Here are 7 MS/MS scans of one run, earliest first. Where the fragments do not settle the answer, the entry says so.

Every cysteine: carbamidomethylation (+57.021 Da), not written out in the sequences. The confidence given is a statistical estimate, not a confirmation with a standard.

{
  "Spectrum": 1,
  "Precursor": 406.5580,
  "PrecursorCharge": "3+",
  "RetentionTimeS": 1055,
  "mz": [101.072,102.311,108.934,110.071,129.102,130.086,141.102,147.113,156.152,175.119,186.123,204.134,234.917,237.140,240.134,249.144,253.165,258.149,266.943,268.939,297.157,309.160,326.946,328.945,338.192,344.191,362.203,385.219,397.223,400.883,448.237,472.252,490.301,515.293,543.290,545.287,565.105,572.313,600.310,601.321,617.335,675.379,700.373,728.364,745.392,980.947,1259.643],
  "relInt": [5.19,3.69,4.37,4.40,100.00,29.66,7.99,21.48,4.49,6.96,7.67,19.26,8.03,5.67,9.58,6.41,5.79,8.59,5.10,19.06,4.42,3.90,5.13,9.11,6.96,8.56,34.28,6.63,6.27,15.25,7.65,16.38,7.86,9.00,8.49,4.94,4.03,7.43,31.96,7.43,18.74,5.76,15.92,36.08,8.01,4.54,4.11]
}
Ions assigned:
mz,ion
147.113,y1
204.134,y2
362.203,y4
490.301,y5
675.379,y7
338.192,y7²⁺
385.219,b3
472.252,b4
543.290,b5
600.310,b6
728.364,b7
129.102,y1-H2O
130.086,y1-NH3
186.123,y2-H2O
344.191,y4-H2O
237.140,y5-NH3²⁺
253.165,b2-NH3
448.237,b9-H2O²⁺
515.293,a5
572.313,a6
700.373,a7
400.883,precursor-NH3³⁺
101.072,immonium Q
Best match: IRDSAGQKGTGK
Certainty: 99%
Runners-up: nothing close
Error: -0.2 ppm | Protein: 6-phosphogluconate dehydrogenase, decarboxylating (PGD, P52209)

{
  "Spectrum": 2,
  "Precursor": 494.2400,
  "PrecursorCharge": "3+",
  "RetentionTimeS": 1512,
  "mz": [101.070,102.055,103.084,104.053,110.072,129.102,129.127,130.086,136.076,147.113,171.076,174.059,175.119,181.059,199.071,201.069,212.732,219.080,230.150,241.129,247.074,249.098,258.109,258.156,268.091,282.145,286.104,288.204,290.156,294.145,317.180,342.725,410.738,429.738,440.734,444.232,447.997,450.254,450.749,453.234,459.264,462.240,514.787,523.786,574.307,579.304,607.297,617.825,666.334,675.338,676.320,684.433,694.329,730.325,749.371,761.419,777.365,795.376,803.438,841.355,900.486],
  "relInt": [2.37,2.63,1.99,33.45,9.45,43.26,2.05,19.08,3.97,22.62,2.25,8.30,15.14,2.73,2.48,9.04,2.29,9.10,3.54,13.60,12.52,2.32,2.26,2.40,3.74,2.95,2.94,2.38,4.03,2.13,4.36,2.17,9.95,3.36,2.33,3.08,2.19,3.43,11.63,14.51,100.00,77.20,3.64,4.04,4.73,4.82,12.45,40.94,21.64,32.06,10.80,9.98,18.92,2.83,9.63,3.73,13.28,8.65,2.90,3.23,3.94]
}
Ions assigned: none made
Best match: unknown

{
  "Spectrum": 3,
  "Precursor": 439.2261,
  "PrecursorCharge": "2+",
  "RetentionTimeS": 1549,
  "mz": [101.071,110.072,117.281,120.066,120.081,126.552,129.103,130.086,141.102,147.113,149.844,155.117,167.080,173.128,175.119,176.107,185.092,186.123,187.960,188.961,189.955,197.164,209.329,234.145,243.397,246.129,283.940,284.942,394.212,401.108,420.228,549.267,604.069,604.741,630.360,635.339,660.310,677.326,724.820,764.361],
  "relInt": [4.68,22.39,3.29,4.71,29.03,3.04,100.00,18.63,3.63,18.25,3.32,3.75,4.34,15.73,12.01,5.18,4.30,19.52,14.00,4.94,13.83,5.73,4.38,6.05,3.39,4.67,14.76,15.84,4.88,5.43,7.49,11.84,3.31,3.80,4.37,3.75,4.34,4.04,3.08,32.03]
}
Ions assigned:
mz,ion
147.113,y1
420.228,y3
549.267,y4
677.326,y5
764.361,y6
129.103,y1-H2O
130.086,y1-NH3
660.310,y5-NH3
173.128,a2
101.071,immonium Q
Best match: LSQECLK
Certainty: 95%
Runners-up: nothing close
Error: +0.2 ppm | Protein: Tripartite motif-containing protein 14 (TRIM14, Q14142)

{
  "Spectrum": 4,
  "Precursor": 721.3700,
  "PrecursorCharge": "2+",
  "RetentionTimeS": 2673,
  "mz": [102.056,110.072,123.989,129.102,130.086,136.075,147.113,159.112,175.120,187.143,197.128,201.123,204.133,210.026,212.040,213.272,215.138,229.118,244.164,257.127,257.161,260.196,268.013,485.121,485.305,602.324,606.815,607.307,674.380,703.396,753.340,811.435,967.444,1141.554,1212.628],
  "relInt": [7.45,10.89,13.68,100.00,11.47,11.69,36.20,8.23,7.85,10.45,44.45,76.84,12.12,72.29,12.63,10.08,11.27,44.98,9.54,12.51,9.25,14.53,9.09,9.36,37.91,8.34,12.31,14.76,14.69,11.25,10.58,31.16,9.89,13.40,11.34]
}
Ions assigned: none made
Best match: none found

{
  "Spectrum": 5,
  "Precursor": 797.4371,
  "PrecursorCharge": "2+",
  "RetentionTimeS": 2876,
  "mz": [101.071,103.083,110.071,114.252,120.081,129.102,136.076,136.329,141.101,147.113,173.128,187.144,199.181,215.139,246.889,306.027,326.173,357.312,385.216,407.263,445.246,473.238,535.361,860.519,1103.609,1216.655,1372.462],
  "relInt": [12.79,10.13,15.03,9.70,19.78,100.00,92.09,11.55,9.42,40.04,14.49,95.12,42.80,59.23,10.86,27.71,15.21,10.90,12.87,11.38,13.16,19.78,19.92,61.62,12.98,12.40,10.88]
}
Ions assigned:
mz,ion
147.113,y1
535.361,y4
860.519,y7
215.139,b2
129.102,y1-H2O
187.144,a2
326.173,internal PID
473.238,internal PIDF
101.071,immonium Q
120.081,immonium F
136.076,immonium Y
Best match: TLYNNQPIDFLKK
Certainty: 90%
Runners-up: nothing close
Error: +2.1 ppm | Protein: Bleomycin hydrolase (BLMH, Q13867)

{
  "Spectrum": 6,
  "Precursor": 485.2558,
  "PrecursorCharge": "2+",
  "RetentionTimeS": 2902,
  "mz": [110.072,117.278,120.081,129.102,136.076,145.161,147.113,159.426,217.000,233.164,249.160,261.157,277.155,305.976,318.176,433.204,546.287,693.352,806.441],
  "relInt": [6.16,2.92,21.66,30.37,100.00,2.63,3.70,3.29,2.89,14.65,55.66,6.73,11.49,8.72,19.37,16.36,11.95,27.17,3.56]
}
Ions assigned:
mz,ion
147.113,y1
546.287,y5
693.352,y6
806.441,y7
277.155,b2
129.102,y1-H2O
249.160,a2
233.164,internal IF-CO
261.157,internal IF
120.081,immonium F
136.076,immonium Y
Best match: YIFDNVAK
Certainty: 85%
Runners-up: nothing close
Error: +0.3 ppm | Protein: Reticulocalbin-1 (RCN1, Q15293)

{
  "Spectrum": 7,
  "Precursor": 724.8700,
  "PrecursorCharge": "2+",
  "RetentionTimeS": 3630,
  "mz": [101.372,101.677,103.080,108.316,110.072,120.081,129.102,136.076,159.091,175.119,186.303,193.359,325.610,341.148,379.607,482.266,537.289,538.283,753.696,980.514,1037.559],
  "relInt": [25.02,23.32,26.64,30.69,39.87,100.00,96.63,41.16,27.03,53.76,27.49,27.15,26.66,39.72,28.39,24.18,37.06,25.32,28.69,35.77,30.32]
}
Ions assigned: none made
Best match: not identified

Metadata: Organism(s): Homo sapiens. Proteolytic enzyme: trypsin. Measured on Q Exactive HF.